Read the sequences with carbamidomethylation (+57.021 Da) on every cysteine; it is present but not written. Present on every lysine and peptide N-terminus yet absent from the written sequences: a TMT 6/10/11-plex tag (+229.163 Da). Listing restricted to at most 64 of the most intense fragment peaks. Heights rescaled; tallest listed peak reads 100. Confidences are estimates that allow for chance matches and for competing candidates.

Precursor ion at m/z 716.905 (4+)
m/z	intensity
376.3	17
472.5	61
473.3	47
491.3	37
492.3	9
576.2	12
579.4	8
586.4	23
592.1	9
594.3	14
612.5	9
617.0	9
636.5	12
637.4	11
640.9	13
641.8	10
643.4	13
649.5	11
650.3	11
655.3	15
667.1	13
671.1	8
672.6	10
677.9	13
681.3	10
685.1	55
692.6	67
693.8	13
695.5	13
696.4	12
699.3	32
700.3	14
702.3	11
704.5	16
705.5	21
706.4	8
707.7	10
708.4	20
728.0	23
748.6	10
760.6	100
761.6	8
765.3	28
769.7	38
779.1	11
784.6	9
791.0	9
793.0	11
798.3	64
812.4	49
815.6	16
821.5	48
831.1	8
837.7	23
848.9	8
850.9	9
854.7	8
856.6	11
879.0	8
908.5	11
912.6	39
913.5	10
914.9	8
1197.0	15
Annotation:
m/z 376.3: y1
m/z 586.4: y3
m/z 472.5: y4(2+)
m/z 612.5: y6(2+)
m/z 705.5: y8(2+)
m/z 848.9: y11(2+)
m/z 765.3: y17(3+)
m/z 643.4: b5
m/z 649.5: b11(2+)
m/z 685.1: b12(2+)
m/z 793.0: b14(2+)
m/z 821.5: b15(2+)
m/z 1197.0: b19(2+)
m/z 812.4: b15-18(2+)
m/z 912.6: b17-98(2+)
m/z 692.6: prec-98(4+)
Proposed sequence: VSVGAPDLSLEASEGS[Phospho]IKLPK
Match probability: 99%
Modified residues: phosphorylation on S16
Formula: C116[13C]12H218N26[15N]3O41P
Monoisotopic mass: 2863.5916 Da
Bond coverage: 12 of 20
Species: Homo sapiens

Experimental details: The sample under study is from Homo sapiens. Sample details: fraction: 5. enzyme=trypsin. The mass spectrometer used was Orbitrap Fusion Lumos, with CID as the fragmentation method. The fragment scans are low resolution (about ±0.5 m/z).